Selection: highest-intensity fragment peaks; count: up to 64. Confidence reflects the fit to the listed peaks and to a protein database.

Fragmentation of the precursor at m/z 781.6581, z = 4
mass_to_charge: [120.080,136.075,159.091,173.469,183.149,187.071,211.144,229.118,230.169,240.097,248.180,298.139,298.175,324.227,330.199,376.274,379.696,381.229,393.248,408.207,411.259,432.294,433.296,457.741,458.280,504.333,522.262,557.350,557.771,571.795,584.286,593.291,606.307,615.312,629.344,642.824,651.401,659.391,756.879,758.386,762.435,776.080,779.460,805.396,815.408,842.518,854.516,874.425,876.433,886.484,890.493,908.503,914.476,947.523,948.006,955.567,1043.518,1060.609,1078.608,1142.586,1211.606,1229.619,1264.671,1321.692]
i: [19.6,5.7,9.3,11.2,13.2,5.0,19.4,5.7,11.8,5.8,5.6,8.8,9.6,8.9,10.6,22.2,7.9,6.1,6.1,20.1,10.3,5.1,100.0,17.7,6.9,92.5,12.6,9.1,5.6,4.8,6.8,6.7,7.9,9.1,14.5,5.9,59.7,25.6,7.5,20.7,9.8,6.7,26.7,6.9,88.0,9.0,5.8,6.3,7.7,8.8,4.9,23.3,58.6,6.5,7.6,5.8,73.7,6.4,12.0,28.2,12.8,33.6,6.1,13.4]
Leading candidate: (+229.16)-VEGNEGVEVSPLLSYGGEGLEQFAGK(+229.16)
Certainty: 99%
Other candidates: none found
PTMs: a TMT 6/10/11-plex tag on the N-terminus and a TMT 6/10/11-plex tag on K26
Formula: C133[13C]8H221N31[15N]2O46
Precursor error: -4.6 ppm
Cleavages seen: 17 of 25
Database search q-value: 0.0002
Protein match: UDP-N-acetylglucosamine diphosphorylase (CTHT_0058610, G0SCW5)
Residues: 451-476
Precursor neutral mass: 3122.603 Da
Order not fixed by the main ion series: V1-E2, G3-N4, P11-Y15, G17-E18, G19-L20
Ions assigned: 433.296 -> y2; 504.333 -> y3; 815.408 -> b6; 1043.518 -> b8; 651.401 -> y4; 914.476 -> b7; 1229.619 -> b10; 1142.586 -> b9; 779.460 -> y5; 908.503 -> y6; 376.274 -> y1; 758.386 -> b5; 120.080 -> immonium F; 211.144 -> PL internal; 629.344 -> b4; 1321.692 -> y11; 183.149 -> PL-28 internal; 1211.606 -> b10-18; 1078.608 -> y8; 230.169 -> intact tag; 411.259 -> SPLL internal; 762.435 -> y5-17; 298.175 -> SPL internal; 324.227 -> PLL internal; 886.484 -> a7; 948.006 -> y16^2; 458.280 -> b2; 1264.671 -> y10; 136.075 -> immonium Y; 229.118 -> VE internal; 187.071 -> EG internal; 890.493 -> y6-18

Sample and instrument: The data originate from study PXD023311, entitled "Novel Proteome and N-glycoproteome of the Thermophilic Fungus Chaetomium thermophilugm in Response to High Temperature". Biological source: Thermochaetoides thermophila. Sample conditions: strain: CGMCC 3.17990; material: mycelium; medium: CCM medium; time: 3 days growth; temperature: 30, 50 and 55 °C mixed in one TMT set; fraction: 14. Cleavage enzyme: trypsin. Acquisition details: instrument Q Exactive Plus, fragmentation HCD.